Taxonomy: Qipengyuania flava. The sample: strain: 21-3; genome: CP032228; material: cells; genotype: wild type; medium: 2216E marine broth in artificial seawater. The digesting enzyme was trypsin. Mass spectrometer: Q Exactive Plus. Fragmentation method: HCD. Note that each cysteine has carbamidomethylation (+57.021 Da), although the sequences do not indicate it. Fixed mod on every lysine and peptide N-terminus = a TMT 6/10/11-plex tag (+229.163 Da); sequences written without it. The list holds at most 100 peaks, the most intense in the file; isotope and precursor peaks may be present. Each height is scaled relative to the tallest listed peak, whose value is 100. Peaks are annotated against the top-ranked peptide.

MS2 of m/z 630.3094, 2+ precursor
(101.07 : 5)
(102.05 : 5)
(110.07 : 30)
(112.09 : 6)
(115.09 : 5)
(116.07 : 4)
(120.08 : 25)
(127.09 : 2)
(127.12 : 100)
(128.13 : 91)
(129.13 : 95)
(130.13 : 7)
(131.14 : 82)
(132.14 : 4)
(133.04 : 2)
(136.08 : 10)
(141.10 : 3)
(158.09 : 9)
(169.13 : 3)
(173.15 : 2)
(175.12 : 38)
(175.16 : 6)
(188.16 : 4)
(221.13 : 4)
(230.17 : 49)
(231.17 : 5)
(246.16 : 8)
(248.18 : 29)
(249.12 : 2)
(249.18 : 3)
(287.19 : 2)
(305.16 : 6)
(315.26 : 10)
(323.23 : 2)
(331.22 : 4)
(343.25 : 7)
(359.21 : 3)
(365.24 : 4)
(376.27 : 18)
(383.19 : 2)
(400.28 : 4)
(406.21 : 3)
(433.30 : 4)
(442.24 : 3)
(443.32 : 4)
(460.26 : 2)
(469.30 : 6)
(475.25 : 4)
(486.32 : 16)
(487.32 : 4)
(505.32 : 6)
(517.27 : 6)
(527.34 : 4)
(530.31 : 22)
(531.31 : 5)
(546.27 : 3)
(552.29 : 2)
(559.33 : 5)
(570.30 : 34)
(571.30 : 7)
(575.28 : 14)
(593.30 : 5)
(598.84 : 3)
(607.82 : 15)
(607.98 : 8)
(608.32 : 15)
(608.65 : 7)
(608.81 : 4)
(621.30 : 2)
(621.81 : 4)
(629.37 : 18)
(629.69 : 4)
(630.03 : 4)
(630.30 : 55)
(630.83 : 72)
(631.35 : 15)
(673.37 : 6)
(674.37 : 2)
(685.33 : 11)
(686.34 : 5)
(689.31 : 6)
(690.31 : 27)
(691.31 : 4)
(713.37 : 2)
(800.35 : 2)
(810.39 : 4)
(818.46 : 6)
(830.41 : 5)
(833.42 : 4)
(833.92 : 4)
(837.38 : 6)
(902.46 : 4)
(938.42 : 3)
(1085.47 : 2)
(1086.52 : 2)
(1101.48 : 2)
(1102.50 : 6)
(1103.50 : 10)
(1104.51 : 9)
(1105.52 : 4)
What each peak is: [(175.12, "y1"), (570.30, "y4"), (685.33, "y5"), (800.35, "y6"), (331.22, "b1"), (460.26, "b2"), (575.28, "b3"), (690.31, "b4"), (837.38, "b5"), (938.42, "b6"), (158.09, "y1-NH3"), (305.16, "y2-NH3"), (406.21, "y3-NH3"), (552.29, "y4-H2O"), (621.30, "precursor-H2O++"), (102.05, "imm(E)"), (112.09, "imm(R-NH3)"), (120.08, "imm(F)"), (230.17, "intact tag"), (127.12, "reporter"), (128.13, "reporter"), (129.13, "reporter"), (130.13, "reporter"), (131.14, "reporter"), (132.14, "reporter 13C"), (231.17, "intact tag 13C"), (571.30, "y4 13C"), (686.34, "y5 13C"), (691.31, "b4 13C")]
Candidate peptides:
* TEDDFTFR (confident, 99%)
Modifications: only the fixed ones
Theoretical neutral mass: 1258.6033 Da
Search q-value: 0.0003
From protein: TonB-dependent receptor (D0Y83_06845, A0A5P6NFF2)
Position in protein: 951-958
Species: Qipengyuania flava
Order not shown by the fragments: none